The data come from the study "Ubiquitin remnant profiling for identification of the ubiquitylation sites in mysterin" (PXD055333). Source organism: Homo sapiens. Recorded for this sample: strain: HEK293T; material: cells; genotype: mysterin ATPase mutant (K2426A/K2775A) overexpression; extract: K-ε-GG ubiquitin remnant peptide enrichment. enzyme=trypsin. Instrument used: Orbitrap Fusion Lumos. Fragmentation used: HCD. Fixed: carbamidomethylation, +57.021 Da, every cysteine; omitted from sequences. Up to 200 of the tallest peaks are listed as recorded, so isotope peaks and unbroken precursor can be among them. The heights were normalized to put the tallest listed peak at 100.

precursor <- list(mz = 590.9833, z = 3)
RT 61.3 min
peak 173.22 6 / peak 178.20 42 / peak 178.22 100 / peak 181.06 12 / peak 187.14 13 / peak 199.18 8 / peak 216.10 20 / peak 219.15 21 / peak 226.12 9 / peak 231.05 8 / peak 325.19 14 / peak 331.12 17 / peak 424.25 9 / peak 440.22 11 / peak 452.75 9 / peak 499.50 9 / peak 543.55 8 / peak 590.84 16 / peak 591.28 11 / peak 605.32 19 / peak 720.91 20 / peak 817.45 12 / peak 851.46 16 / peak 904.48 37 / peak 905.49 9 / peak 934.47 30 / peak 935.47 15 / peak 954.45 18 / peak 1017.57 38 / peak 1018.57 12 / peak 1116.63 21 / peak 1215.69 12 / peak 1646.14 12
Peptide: SQDPGAVVLGK(gg)SLTER
Assignment confidence: highly likely
Modifications: a diglycine remnant of ubiquitin on K11 | Chemical formula: C74H127N23O27 | Theoretical neutral mass: 1769.9272 Da | Precursor error: +0.5 ppm | Matched intensity: 39% | Backbone bonds with an ion: 7 of 15 | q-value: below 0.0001
Identified fragments:
216.10 b2
226.12 int. PGA
325.19 int. PGAV
331.12 b3
452.75 y7++
605.32 y5
720.91 y13++
904.48 y7
905.49 y7 iso1
1017.57 y8
1018.57 y8 iso1
1116.63 y9
1215.69 y10